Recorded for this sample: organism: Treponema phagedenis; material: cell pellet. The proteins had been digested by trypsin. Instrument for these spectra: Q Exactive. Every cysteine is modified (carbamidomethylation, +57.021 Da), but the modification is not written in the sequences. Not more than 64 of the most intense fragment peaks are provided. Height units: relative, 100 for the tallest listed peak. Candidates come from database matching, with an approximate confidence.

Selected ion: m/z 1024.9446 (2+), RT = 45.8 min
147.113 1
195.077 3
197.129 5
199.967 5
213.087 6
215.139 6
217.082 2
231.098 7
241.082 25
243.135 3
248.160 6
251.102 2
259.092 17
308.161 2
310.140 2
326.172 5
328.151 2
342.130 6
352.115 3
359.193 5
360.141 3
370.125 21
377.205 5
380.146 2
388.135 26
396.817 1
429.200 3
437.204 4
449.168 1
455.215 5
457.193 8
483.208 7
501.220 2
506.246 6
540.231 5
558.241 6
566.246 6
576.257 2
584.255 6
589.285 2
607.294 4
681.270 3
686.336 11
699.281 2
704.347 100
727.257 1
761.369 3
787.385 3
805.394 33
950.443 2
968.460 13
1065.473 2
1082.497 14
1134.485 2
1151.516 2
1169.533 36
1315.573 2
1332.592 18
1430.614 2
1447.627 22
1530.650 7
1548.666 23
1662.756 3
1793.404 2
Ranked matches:
1. EEEITDYSNYTPTEETK (near certain, 99%)
Mods: none | Formula: C87H129N19O38 | Monoisotopic mass: 2047.8746 Da | Precursor mass error: +0.0 ppm | Explained intensity: 87% | Backbone bonds with an ion: 15 of 16 | Protein match: Small ribosomal subunit protein uS2 (rpsB, A0A0B7GX46) | Precursor neutral mass: 2047.875 Da
Fragment assignments:
147.11,y1
248.16,y2
377.21,y3
506.25,y4
607.29,y5
704.35,y6
805.39,y7
968.46,y8
1082.50,y9
1169.53,y10
1332.59,y11
1447.63,y12
1548.67,y13
259.09,b2
388.14,b3
501.22,b4
359.19,y3-H2O
589.29,y5-H2O
686.34,y6-H2O
787.39,y7-H2O
950.44,y8-H2O
1065.47,y9-NH3
1151.52,y10-H2O
1315.57,y11-NH3
1530.65,y13-H2O
241.08,b2-H2O
370.13,b3-H2O
483.21,b4-H2O
584.26,b5-H2O
699.28,b6-H2O
231.10,a2
360.14,a3
197.13,internal IT-H2O
215.14,internal IT
217.08,internal TD
243.14,internal EI
251.10,internal YS
310.14,internal PTE-H2O
328.15,internal PTE
380.15,internal TDY
429.20,internal TPTE
457.19,internal PTEE
558.24,internal PTEET